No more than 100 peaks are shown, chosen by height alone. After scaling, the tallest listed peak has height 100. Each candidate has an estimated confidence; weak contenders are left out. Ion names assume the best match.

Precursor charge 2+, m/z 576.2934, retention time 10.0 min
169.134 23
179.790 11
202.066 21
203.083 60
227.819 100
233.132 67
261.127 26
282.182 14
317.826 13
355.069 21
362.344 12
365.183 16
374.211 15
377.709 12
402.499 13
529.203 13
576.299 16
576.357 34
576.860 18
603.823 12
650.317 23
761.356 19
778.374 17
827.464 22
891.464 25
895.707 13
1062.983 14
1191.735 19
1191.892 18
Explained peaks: y3 +M[+15.9949]AK (365.18), y6 +AVD (650.32), y7 +Q (778.37), y8 +L (891.46), b2 +M[+15.9949]L (261.13), b3 +L (374.21), y7-17 (761.36), y8-64 (827.46), a2 (233.13)
Putative IDs:
1. M[+15.9949]LLQAVDM[+15.9949]AK | 90%
Molecular formula: C48H86N12O16S2; Intensity explained: 33%; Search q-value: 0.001

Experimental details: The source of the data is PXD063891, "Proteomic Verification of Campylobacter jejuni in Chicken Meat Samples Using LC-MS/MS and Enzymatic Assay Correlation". Species of origin: Campylobacter jejuni. Bacterial colonies isolated from retail chicken meat, screened with a chromogenic hippuricase assay for Campylobacter jejuni, were analysed by shotgun proteomics to verify species identity. Isolates with both positive and negative enzymatic results were included. Recorded for this sample: material: bacterial colonies isolated from retail chicken meat; medium: selective agar, microaerobic, 37 °C; extract: whole-cell lysate, in-gel trypsin digest. The protein sample was treated with trypsin for digestion. Acquired on Orbitrap Exploris 240.